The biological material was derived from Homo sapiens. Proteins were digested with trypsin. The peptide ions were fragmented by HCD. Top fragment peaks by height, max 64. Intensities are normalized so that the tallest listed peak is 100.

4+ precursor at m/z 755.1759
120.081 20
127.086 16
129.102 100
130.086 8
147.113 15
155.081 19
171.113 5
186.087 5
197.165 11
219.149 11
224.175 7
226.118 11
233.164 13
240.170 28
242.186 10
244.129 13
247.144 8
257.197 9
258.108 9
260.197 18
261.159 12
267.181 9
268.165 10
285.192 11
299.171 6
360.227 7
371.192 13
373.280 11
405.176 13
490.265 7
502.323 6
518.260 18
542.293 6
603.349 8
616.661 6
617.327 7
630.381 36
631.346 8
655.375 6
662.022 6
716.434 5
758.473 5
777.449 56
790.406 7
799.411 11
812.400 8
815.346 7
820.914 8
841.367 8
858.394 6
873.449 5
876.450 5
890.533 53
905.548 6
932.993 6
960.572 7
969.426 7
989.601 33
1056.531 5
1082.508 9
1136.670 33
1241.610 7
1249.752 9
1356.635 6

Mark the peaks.
147.113 y1 | 260.197 y2 | 373.280 y3 | 502.323 y4 | 630.381 y6 | 777.449 y7 | 890.533 y8 | 989.601 y9 | 1136.670 y10 | 1249.752 y11 | 285.192 b2 | 858.394 b8 | 820.914 b15++ | 129.102 y1-H2O | 130.086 y1-NH3 | 242.186 y2-H2O | 267.181 b2-H2O | 268.165 b2-NH3 | 841.367 b8-NH3 | 969.426 b9-NH3 | 1082.508 b10-NH3 | 812.400 b15-NH3++ | 876.450 b16-NH3++ | 932.993 b17-NH3++ | 257.197 a2 | 171.113 int LG | 186.087 int NA | 219.149 int FV-CO | 233.164 int LF-CO | 244.129 int DK | 247.144 int FV | 258.108 int QE | 261.159 int LF | 299.171 int NAI | 360.227 int LFV | 371.192 int GAEI | 405.176 int FGAE | 120.081 imm F

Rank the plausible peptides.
{"(carb)-KLGGSQEDQIKNAIDKLFVLFGAEILK": "99%"}

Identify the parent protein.
Transaldolase (TALDO1, P37837), residues 71 to 97.

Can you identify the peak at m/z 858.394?
m/z 858.394 is assigned as b8, that is, the first 8 residues (KLGGSQED), charge 1+.

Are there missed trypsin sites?
3 skipped, after K1, K11 and K16.